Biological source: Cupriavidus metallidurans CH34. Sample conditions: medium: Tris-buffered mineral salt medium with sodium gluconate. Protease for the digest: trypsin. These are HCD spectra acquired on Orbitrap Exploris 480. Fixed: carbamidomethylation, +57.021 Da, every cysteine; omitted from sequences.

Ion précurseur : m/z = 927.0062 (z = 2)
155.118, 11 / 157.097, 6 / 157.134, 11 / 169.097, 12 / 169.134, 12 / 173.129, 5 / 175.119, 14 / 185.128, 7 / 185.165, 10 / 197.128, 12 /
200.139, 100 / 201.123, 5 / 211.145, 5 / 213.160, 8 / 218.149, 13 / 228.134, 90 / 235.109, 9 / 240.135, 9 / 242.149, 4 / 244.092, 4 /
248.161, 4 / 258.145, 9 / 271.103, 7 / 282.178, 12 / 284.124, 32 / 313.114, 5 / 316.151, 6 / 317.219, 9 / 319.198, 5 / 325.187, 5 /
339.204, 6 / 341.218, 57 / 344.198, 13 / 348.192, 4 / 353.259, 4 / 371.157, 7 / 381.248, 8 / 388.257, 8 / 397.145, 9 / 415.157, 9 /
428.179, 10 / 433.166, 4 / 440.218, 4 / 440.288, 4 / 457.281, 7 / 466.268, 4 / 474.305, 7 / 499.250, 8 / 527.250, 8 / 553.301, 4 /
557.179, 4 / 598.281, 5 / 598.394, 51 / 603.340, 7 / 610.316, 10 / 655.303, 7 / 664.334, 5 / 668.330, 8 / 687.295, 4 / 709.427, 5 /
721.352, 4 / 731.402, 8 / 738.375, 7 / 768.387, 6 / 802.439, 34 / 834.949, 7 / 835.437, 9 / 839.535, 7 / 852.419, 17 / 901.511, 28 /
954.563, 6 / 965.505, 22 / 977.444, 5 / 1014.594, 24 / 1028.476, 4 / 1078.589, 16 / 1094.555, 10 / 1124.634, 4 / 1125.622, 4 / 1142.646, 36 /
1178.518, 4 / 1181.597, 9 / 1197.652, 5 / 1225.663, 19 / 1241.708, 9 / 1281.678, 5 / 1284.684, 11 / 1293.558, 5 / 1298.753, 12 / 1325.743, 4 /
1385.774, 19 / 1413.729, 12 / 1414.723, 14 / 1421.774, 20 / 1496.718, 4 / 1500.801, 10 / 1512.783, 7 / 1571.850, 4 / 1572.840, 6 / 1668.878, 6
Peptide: ALPADSGVQLVAQESVIR [99%]
Modified residues: none; Formula: C80H137N23O27; Monoisotopic mass: 1852.0054 Da; Intensity explained: 34%; Cleavages seen: 14 of 17; From protein: ABC-type branched-chain amino acid transport system, periplasmic component (Rmet_3153, Q1LIK1); Protein's organism: Cupriavidus metallidurans; Residues the ladder does not order: A1-L2, S15-I17
Peak assignments:
- 157.134: a2
- 175.119: y1
- 185.128: b2
- 282.178: b3
- 284.124: PAD internal
- 316.151: ESV internal
- 341.218: VQL internal
- 371.157: PADS internal
- 428.179: PADSG internal
- 440.288: VQLV internal
- 457.281: y4-NH3
- 474.305: y4
- 527.250: PADSGV internal
- 603.340: y5
- 731.402: y6
- 802.439: y7
- 834.949: y16 2+
- 901.511: y8
- 1014.594: y9
- 1124.634: y10-H2O
- 1125.622: y10-NH3
- 1142.646: y10
- 1241.708: y11
- 1298.753: y12
- 1385.774: y13
- 1500.801: y14
- 1571.850: y15
- 1572.840: y15 isotope
- 1668.878: y16